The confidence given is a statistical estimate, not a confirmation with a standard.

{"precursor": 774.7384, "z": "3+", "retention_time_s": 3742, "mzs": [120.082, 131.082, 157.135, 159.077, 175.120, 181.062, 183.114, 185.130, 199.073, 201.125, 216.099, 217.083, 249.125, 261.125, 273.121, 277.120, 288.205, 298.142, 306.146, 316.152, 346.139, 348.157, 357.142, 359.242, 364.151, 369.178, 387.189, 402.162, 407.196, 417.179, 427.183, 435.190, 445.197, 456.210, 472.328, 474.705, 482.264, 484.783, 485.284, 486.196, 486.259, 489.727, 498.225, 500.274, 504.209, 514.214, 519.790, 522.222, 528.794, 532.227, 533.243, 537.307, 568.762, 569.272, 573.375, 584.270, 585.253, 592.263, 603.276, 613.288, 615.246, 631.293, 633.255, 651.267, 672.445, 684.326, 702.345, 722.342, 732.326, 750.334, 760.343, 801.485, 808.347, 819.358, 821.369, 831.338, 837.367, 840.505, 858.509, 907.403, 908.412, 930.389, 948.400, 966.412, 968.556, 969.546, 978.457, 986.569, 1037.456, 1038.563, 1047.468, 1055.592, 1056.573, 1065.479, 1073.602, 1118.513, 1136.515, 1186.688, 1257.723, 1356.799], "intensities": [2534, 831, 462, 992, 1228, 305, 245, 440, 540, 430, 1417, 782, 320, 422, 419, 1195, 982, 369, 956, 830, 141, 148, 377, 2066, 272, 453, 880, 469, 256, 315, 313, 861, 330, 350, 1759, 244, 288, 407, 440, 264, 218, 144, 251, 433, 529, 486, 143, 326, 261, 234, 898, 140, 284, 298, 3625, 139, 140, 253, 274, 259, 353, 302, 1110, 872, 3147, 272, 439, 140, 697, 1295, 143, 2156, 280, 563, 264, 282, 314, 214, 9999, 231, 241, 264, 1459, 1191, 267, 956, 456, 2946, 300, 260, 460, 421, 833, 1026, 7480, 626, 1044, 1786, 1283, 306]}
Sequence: SAFESEVSEVAISQGEVTLALR
Confidence: 99%
Modifications: none; Molecular formula: C100H164N26O37; Theoretical neutral mass: 2321.1751 Da; Share of listed intensity explained: 86%; Bond coverage: 20 of 21; Protein match: Aldehyde dehydrogenase family 3 member B1 (ALDH3B1, P43353); Protein positions: 55-76; Observed mass: 2321.193 Da
Fragment annotation: 120.082: Imm-F; 131.082: a2; 157.135: internal AI-CO; 159.077: b2; 175.120: y1; 183.114: internal IS-H2O; 185.130: internal AI; 199.073: internal ES-H2O; 201.125: internal IS; 216.099: internal SQ; 217.083: internal ES; 249.125: internal FE-CO; 273.121: internal SQG; 277.120: internal FE; 288.205: y2; 298.142: internal SEV-H2O; 306.146: b3; 316.152: internal SEV; 346.139: internal FES-H2O; 348.157: internal AFE; 359.242: y3; 364.151: internal FES; 387.189: internal SEVA; 402.162: internal SQGE; 407.196: a4; 417.179: b4-H2O; 435.190: b4; 445.197: internal ESEV; 472.328: y4; 484.783: y9-H2O^2; 485.284: y9-H2O^2 isotope; 504.209: b5-H2O; 522.222: b5; 528.794: y10-NH3^2; 537.307: y10^2; 573.375: y5; 633.255: b6-H2O; 651.267: b6; 672.445: y6; 722.342: a7; 732.326: b7-H2O; 750.334: b7; 801.485: y7; 819.358: b8-H2O; 837.367: b8; 840.505: y8-H2O; 858.509: y8; 948.400: b9-H2O; 966.412: b9; 968.556: y9-H2O; 969.546: y9-NH3; 986.569: y9; 1047.468: b10-H2O; 1055.592: y10-H2O; 1056.573: y10-NH3; 1065.479: b10; 1073.602: y10; 1118.513: b11-H2O; 1136.515: b11; 1186.688: y11; 1257.723: y12; 1356.799: y13

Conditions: The sample was obtained from Homo sapiens. The protease here was trypsin. Fragmentation by HCD.